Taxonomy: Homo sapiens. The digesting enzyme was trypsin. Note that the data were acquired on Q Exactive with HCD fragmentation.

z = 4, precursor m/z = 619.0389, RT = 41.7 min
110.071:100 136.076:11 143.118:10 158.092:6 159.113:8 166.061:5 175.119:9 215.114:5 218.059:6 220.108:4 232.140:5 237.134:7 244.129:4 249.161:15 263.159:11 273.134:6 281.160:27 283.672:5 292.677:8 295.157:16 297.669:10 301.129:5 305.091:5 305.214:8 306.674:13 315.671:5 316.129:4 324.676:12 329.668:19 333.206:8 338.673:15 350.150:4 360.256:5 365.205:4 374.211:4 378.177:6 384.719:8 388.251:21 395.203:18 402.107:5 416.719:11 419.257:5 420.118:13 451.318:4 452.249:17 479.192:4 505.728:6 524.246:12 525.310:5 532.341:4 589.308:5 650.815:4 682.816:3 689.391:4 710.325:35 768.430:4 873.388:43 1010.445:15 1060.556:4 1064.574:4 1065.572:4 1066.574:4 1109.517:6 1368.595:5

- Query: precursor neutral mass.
  2472.126 Da. Working: subtract the proton mass 1.00728 from the m/z, then multiply by 4.

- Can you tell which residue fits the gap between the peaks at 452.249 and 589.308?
  With a residue mass of 137.059, histidine (H) matches the gap of 137.059.

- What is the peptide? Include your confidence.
  1. (+304.21)-M(+15.99)HSVGIC(+57.02)GSDVHYWEYGR	99%

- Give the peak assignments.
  175.12 y_1; 232.14 y_2; 395.20 y_3; 524.25 y_4; 710.33 y_5; 873.39 y_6; 1010.45 y_7; 505.73 y_7++; 1109.52 y_8; 1368.60 y_11; 452.25 b_1; 589.31 b_2; 295.16 b_2++; 338.67 b_3++; 416.72 b_5++; 682.82 b_10++; 158.09 y_1-NH3; 215.11 y_2-NH3; 378.18 y_3-NH3; 525.31 b_2-CH4SO; 329.67 b_3-H2O++; 768.43 b_5-CH4SO; 218.06 internal-C(+57.02)G; 237.13 internal-VH; 244.13 internal-SVG; 273.13 internal-HY-CO; 301.13 internal-HY; 305.09 internal-C(+57.02)GS; 316.13 internal-WE; 350.15 internal-YW; 420.12 internal-C(+57.02)GSD; 479.19 internal-YWE; 110.07 H immonium; 136.08 Y immonium; 305.21 whole tag

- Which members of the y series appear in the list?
  y1, y2, y3, y4, y5, y6, y7, y8 and y11.

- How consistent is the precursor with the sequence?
  That is an error of -0.4 ppm, since the calculated m/z is 619.0392.

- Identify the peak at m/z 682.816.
  At m/z 682.816: b_10++, corresponding to the first 10 residues (MHSVGICGSD), charge 2+.